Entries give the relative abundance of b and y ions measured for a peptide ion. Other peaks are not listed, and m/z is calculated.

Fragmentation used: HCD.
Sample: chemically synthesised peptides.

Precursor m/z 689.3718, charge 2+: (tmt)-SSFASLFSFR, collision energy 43
175.1190 76 y1+
317.2022 25 b1+
322.1874 15 y2+
404.2343 26 b2+
409.2194 11 y3+
551.3027 35 b3+
556.2878 9 y4+
622.3398 51 b4+
669.3719 7 y5+
709.3718 100 b5+
756.4039 8 y6+
822.4559 39 b6+
827.4410 13 y7+
969.5243 12 b7+
974.5094 9 y8+
1056.5563 4 b8+
1061.5415 10 y9+

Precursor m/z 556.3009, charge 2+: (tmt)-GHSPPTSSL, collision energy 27
132.1019 4 y1+
219.1339 17 y2+
304.6713 7 b4++
306.1660 6 y3+
353.1977 3 b5++
403.7216 51 b6++
424.2506 29 b2+
447.2375 38 b7++
490.7536 37 b8++
504.2664 11 y5+
511.2826 100 b3+
601.3192 80 y6+
608.3354 4 b4+
688.3512 14 y7+
806.4358 18 b6+
893.4678 9 b7+

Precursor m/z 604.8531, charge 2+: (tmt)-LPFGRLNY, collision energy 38
182.0812 3 y1+
296.1241 6 y2+
343.2543 86 b1+
400.7527 21 b5++
433.7296 3 y7++
440.3070 4 b2+
457.2947 3 b6++
514.3162 10 b7++
565.3093 1 y4+
587.3754 16 b3+
622.3307 5 y5+
644.3969 7 b4+
769.3992 6 y6+
866.4519 100 y7+

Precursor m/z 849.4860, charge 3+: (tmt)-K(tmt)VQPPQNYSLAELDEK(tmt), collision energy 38
294.2177 9 b1++
343.7519 15 b2++
376.2757 39 y1+
407.7812 100 b3++
456.3076 27 b4++
504.8340 3 b5++
505.3183 54 y2+
568.8632 29 b6++
587.4281 33 b1+
620.3453 29 y3+
625.8847 48 b7++
686.4965 23 b2+
707.4164 18 b8++
733.4293 28 y4+
750.9324 16 b9++
807.4744 3 b10++
814.5551 59 b3+
818.4250 1 y12++
842.9930 3 b11++
862.4719 18 y5+
866.9514 5 y13++
907.5143 2 b12++
911.6078 1 b4+
933.5090 24 y6+
1046.5931 9 y7+
1133.6251 10 y8+
1136.7192 2 b6+
1250.7621 2 b7+
1296.6885 2 y9+
1410.7314 2 y10+

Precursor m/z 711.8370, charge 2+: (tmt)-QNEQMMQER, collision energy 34
175.1190 100 y1+
358.2288 67 b1+
601.3143 67 b3+
729.3729 67 b4+
822.3597 33 y6+
860.4134 67 b5+
991.4539 67 b6+
1065.4452 33 y8+
1248.5551 33 b8+

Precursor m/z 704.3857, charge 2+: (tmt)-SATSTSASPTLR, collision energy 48
175.1190 100 y1+
288.2030 15 y2+
317.2022 48 b1+
388.2393 26 b2+
389.2507 4 y3+
486.3035 13 y4+
489.2870 19 b3+
573.3355 4 y5+
576.3190 14 b4+
644.3726 3 y6+
677.3668 12 b5+
731.4046 4 y7+
764.3987 17 b6+
832.4523 2 y8+
835.4359 10 b7+
919.4843 3 y9+
922.4679 7 b8+
1020.5320 2 y10+
1091.5691 3 y11+
1233.6525 2 b11+

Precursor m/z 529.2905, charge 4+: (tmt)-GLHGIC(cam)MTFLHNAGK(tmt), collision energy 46
269.1710 67 b3++
287.1917 38 b1+
297.6817 67 b4++
354.2237 17 b5++
376.2757 44 y1+
378.2217 5 y5++
400.2757 100 b2+
433.2972 41 y2+
434.2390 48 b6++
499.7593 4 b7++
504.3343 43 y3+
537.3347 26 b3+
550.2831 3 b8++
594.3561 43 b4+
618.3773 44 y4+
707.4402 22 b5+
755.4362 11 y5+
867.4708 2 b6+

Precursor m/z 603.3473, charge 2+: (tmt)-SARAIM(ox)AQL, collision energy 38
132.1019 19 y1+
260.1605 32 y2+
308.1924 21 b4++
317.2022 21 b1+
331.1976 6 y3+
364.7345 34 b5++
388.2393 13 b2+
438.2522 36 b6++
473.7707 21 b7++
537.8000 100 b8++
544.3405 21 b3+
615.3776 15 b4+
728.4617 15 b5+
875.4970 6 b6+
889.4924 4 y8+
946.5342 9 b7+
1074.5928 6 b8+

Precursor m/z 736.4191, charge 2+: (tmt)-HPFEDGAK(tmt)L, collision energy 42
367.2291 100 b1+
489.3598 24 y2+
560.3969 8 y3+
611.3503 4 b3+
617.4184 65 y4+
732.4453 18 y5+
740.3929 3 b4+
855.4199 8 b5+
861.4879 13 y6+
912.4413 3 b6+
1008.5563 13 y7+
1105.6091 62 y8+

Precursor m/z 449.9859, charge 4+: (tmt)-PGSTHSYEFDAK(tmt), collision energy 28
224.1601 9 y2++
281.6735 2 y3++
355.1952 6 b5++
376.2757 90 y1+
398.7112 12 b6++
447.3128 63 y2+
480.2429 20 b7++
544.7767 100 y7++
562.3398 21 y3+
618.2983 20 b9++
675.8118 44 b10++
709.3831 3 b5+
796.4151 2 b6+

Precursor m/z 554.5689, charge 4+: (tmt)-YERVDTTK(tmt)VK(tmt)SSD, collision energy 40
134.0448 1 y1+
221.0768 3 y2+
339.6923 18 b3++
389.2265 2 b4++
393.2336 11 b1+
446.7399 100 b5++
484.6135 2 b8+++
497.2638 2 b6++
522.2761 15 b2+
561.3502 9 y6++
565.3331 7 y11+++
608.3474 4 y12+++
611.8740 15 y7++
662.3978 63 y8++
665.3668 13 y4+
719.9113 20 y9++
764.4351 9 y5+
769.4455 9 y10++
775.9507 3 b9++
892.4726 3 b5+

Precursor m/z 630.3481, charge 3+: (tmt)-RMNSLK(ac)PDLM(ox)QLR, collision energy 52
175.1190 100 y1+
193.6393 24 b1++
259.1595 4 b2++
288.2030 18 y2+
316.1810 15 b3++
359.6970 27 b4++
386.2713 24 b1+
416.2616 25 y3+
501.2918 39 b6++
517.3118 6 b2+
549.8182 2 b7++
586.3288 16 y9++
607.3317 27 b8++
631.3547 12 b3+
718.3868 17 b4+
831.4708 33 b5+
1001.5764 4 b6+
1213.6560 2 b8+